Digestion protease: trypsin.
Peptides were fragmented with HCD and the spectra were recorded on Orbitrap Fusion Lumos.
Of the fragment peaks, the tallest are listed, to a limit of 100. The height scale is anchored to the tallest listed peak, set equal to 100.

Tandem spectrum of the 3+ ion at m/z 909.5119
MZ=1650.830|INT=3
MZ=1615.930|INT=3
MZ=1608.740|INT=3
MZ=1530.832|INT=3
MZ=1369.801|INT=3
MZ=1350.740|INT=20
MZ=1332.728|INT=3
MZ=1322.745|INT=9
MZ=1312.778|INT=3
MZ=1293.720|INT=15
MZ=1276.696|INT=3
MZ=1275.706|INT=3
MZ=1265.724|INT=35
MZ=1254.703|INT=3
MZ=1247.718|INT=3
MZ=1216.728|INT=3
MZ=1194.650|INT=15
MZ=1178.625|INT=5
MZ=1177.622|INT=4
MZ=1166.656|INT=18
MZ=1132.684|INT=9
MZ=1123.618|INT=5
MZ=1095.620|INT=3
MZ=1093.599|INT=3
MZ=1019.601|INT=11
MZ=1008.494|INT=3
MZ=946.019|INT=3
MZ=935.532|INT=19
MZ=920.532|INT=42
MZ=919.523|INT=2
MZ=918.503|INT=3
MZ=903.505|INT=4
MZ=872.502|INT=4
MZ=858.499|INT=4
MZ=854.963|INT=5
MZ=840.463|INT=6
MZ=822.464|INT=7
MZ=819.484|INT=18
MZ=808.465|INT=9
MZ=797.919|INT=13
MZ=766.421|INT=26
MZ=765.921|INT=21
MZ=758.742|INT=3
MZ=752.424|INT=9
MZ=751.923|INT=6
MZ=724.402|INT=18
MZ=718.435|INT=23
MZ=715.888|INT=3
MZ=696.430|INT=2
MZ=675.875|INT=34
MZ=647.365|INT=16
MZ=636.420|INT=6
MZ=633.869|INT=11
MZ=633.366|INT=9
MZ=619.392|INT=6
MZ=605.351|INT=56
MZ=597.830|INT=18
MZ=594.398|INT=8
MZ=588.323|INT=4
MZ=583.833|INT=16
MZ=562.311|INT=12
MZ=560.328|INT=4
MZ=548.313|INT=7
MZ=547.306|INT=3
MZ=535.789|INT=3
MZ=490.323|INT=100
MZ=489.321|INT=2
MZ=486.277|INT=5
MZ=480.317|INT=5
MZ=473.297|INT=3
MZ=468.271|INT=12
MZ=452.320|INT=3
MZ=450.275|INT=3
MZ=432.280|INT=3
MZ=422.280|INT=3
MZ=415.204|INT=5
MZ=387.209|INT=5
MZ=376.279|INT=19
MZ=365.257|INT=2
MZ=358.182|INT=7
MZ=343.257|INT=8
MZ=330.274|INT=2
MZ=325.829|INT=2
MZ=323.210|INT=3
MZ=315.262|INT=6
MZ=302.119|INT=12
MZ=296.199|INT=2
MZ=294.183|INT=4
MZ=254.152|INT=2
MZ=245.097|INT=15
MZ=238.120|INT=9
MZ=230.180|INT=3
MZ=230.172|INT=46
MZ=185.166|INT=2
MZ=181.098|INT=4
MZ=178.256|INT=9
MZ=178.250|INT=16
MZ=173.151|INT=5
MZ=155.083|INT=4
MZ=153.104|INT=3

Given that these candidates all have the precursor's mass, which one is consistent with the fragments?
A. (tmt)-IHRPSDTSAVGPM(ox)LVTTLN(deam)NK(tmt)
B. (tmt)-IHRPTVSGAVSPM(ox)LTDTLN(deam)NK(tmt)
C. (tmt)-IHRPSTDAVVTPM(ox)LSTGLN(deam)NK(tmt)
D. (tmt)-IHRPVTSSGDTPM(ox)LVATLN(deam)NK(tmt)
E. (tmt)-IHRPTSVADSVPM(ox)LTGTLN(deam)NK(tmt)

(tmt)-IHRPSDTSAVGPM(ox)LVTTLN(deam)NK(tmt), listed as A.

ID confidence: 0.98
Explained peaks:
ion	m/z
y2	490.323
y3	605.351
intact tag	230.172
y6	920.532
a10	1265.724
b11++	675.875
y4	718.435
b11	1350.740
b6	935.532
y1	376.279
b9++	597.830
b12++	724.402
y5	819.484
a9	1166.656
b10++	647.365
b10	1293.720
PM(ox) internal	245.097
b9	1194.650
b13++	797.919
GPM(ox) internal	302.119
b6++	468.271
b8++	562.311
y7	1019.601
a11	1322.745
y8	1132.684
b1	343.257
PM(ox)L internal	358.182
b3-NH3	619.392
b3	636.420
a1	315.262
GPM(ox)L internal	415.204
b8	1123.618
b2	480.317
b9-NH3 M+1	1178.625
b9-NH3	1177.622
precursor-H2O+++	903.505
y3-NH3	588.323
GP internal	155.083
b11-H2O	1332.728
y11-CH4SO	1369.801
b13-CH4SO	1530.832
y2-NH3	473.297
b10-NH3	1276.696
b6-NH3	918.503
b12-NH3++	715.888
a8	1095.620
y10-CH4SO	1312.778
a2	452.320
b10-H2O	1275.706
VGP internal	254.152